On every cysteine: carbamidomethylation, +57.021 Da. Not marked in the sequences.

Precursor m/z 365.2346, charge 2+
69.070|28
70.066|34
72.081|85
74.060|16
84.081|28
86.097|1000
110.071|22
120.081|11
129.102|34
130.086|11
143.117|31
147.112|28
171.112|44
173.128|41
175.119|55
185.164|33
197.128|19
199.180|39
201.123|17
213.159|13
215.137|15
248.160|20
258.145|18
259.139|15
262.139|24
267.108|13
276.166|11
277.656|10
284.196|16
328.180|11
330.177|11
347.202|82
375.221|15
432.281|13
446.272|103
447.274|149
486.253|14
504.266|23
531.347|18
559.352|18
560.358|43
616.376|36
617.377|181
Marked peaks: y1+ +R = 175.119, y2+ +T = 276.166, y3+ +A = 347.202, y4+ +V = 446.272, y5+ +I = 559.352, y6+ +G = 616.376, b2+ +LG = 171.112, b3+ +I = 284.196, y2-NH3+ = 259.139, y3-NH3+ = 330.177, a2+ = 143.117, IV-CO internal = 185.164, IV internal = 213.159, V immonium = 72.081, T immonium = 74.060, L/I immonium = 86.097
Call: LGIVATR
Estimated confidence: 95%
Formula: C32H60N10O9 | Calculated mass: 728.4545 Da | Precursor error: +0.2 ppm | Matched intensity: 64% | Cleavages seen: 6 of 6 | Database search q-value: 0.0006 | Residues whose order the peaks leave open: none

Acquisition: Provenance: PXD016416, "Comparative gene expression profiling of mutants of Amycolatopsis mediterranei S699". The sample was sourced from Amycolatopsis mediterranei S699. Sample details: material: cells. The digesting enzyme was trypsin. For these measurements the instrument was Q Exactive.